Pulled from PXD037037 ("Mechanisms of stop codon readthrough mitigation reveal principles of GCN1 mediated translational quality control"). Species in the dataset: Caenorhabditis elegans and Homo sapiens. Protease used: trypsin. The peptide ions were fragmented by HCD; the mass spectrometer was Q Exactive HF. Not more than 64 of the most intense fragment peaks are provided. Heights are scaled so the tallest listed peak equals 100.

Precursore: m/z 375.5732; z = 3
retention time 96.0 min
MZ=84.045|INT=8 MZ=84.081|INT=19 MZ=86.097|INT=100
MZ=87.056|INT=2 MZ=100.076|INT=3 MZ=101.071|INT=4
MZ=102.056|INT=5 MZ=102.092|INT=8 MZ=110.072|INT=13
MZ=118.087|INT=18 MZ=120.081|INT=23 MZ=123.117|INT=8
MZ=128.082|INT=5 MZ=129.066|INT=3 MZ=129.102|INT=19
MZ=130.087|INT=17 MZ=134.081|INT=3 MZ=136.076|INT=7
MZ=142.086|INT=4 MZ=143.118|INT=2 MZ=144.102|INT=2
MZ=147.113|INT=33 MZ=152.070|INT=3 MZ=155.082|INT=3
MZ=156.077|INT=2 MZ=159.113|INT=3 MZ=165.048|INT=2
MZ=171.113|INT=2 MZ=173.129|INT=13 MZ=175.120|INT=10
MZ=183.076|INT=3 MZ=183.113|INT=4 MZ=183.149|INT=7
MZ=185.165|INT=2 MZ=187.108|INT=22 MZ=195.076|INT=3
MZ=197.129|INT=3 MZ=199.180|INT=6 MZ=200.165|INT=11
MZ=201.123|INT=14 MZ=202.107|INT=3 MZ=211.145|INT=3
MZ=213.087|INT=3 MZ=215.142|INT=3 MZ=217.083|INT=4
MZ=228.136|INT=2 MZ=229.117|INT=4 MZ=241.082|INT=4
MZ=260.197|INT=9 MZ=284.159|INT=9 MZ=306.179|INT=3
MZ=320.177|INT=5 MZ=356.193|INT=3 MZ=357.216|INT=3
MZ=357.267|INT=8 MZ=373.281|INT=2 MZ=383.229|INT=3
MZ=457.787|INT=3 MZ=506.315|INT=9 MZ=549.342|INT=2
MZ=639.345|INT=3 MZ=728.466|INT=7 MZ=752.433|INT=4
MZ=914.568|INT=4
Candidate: IPK[+58.0055]VQQLIK (confidence 75%); or something else (confidence 25%)
Fragment ions: 84.05 [immonium Q-NH3], 84.08 [immonium K-NH3], 86.10 [immonium L/I], 101.07 [immonium Q], 129.10 [y(1)-H2O], 130.09 [y(1)-NH3], 147.11 [y(1)], 183.15 [a(2)], 211.15 [b(2)], 260.20 [y(2)], 356.19 [int(VQQ)], 373.28 [y(3)], 383.23 [int(PK[+58.0055]V)], 457.79 [y(7)++], 506.32 [y(8)++], 639.35 [int(PK[+58.0055]VQQ)], 728.47 [y(6)], 752.43 [b(6)], 914.57 [y(7)]